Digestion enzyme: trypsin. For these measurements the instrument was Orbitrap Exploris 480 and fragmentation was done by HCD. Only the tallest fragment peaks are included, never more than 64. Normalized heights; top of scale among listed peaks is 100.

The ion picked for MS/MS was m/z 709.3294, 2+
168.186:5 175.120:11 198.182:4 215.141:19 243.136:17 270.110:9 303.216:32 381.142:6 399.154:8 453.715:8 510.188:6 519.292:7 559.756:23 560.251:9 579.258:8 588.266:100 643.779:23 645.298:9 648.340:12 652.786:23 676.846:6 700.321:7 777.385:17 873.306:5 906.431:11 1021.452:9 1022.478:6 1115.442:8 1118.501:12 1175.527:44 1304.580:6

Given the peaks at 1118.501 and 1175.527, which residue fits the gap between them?
Between the peaks lies a gap of 57.026, matching glycine (G), for which the residue mass is 57.021.

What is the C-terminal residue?
Residue: arginine (R).

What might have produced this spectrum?
IEGPDEEETDKR
ID confidence: very strong, 99%

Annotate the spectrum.
175.120 is y1 | 215.141 is a2 | 243.136 is b2 | 270.110 is internal GPD | 303.216 is y2 | 399.154 is internal EGPD | 453.715 is y7 2+ | 519.292 is y4 | 559.756 is y9 2+ | 579.258 is y10-H2O 2+ | 588.266 is y10 2+ | 643.779 is y11-H2O 2+ | 648.340 is y5 | 652.786 is y11 2+ | 700.321 is parent-H2O 2+ | 777.385 is y6 | 906.431 is y7 | 1021.452 is y8 | 1115.442 is b10 | 1118.501 is y9 | 1175.527 is y10 | 1304.580 is y11

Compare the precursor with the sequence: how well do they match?
Against the calculated m/z of 709.3257, the error is +5.2 ppm.

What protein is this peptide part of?
Phosphocarrier protein HPr (DEACI_3464, A0A8S0VYH7), residues 65 to 76.

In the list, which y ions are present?
y1, y2, y4, y5, y6, y7, y8, y9, y10 and y11.

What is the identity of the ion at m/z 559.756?
Peak at m/z 559.756, assigned y9 2+: the last 9 residues (PDEEETDKR), charge 2+.